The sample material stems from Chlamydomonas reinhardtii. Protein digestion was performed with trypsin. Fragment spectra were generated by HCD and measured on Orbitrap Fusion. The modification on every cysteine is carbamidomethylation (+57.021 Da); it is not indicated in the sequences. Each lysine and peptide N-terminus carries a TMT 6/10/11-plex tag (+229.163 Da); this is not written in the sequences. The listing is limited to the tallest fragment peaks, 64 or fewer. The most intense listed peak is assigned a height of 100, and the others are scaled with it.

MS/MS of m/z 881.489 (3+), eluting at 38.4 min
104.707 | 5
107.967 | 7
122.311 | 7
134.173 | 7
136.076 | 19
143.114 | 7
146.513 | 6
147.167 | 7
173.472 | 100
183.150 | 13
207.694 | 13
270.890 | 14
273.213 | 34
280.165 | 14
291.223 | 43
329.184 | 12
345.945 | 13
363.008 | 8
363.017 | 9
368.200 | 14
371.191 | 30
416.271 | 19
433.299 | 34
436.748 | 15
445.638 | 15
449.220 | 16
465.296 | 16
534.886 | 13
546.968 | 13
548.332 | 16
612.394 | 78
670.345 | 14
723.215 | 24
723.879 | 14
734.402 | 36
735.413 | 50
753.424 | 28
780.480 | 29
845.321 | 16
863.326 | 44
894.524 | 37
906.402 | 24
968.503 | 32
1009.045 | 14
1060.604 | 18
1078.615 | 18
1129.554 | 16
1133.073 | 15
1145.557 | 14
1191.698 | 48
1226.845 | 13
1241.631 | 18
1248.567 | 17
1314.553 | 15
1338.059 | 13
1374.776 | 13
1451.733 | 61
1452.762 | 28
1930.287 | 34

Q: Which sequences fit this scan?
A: SVPVPAGGPSLPILCSFWDGK
Est. probability: 99%
Other possibilities: n/a

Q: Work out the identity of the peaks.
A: 433.299 y2, 548.332 y3, 734.402 y4, 968.503 y6, 1241.631 y8, 1451.733 y10, 416.271 b2, 612.394 b4, 780.480 b6, 894.524 b8, 1078.615 b10, 1191.698 b11, 1060.604 b10-H2O

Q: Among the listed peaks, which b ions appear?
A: b2, b4, b6, b8, b10 and b11.